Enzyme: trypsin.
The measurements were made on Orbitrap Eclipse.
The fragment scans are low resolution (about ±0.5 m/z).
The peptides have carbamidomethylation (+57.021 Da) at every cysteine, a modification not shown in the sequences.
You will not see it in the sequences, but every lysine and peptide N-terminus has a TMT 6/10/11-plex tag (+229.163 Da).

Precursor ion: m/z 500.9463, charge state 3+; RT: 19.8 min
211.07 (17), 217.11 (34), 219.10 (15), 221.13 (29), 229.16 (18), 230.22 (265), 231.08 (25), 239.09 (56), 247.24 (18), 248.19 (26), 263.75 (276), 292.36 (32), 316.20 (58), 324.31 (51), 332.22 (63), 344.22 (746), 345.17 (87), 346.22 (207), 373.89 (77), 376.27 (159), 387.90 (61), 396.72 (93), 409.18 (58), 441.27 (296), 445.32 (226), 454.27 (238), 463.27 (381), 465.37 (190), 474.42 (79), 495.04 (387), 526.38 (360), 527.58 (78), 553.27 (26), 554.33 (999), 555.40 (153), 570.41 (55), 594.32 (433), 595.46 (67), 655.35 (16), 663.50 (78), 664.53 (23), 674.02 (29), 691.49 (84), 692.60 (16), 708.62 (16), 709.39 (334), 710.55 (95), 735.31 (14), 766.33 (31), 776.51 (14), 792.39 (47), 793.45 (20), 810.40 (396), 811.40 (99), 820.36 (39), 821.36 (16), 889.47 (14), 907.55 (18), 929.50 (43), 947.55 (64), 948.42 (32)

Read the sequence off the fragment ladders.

The precursor, m/z 500.9463 with charge state 3+, has neutral mass 1499.817 Da.

y-ion series, C-terminus onward, starting at 19.018 (water plus a proton):
y1 376.27: +357.25 = K(+229.16)
y2 463.27: +87.00 = S
y3 594.32: +131.05 = M
y4 709.39: +115.07 = D
y5 810.40: +101.01 = T
y6 947.55: +137.15 = H
Interval from the last y ion to the full peptide (MH+): 553.27 = residues not identified by this step

b series, read from the N-terminus, beginning at a proton (1.007):
b1 344.22: +343.21 = N with the terminal +229.16
b2 441.27: +97.05 = P
b3 554.33: +113.06 = L/I
b4 691.49: +137.16 = H
b6 907.55: +216.06 = tentatively D + T, or E + S, order unknown
Step from the last b ion to MH+ less water: 575.26 = residues not identified by this step

We match the spectrum to NPIHTDMSK, calculated mass 1499.817 Da. The masses do not tell L from I, so that choice is not read from the ladders.

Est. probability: 99%
Peak identities:
- 316.20: a1
- 344.22: b1
- 346.22: b4++ or y4-H2O++
- 376.27: y1
- 396.72: b5++ or y5-H2O++
- 441.27: b2
- 445.32: y2-H2O or b6-H2O++
- 454.27: b6++
- 463.27: y2
- 465.37: y6-H2O++
- 474.42: y6++
- 495.04: p-H2O+++
- 526.38: a3
- 554.33: b3
- 555.40: b3 13C
- 594.32: y3
- 595.46: y3 13C
- 691.49: b4
- 692.60: b4 13C
- 709.39: y4
- 710.55: y4 13C
- 810.40: y5
- 811.40: y5 13C
- 907.55: b6
- 929.50: y6-H2O
- 947.55: y6
- 948.42: y6 13C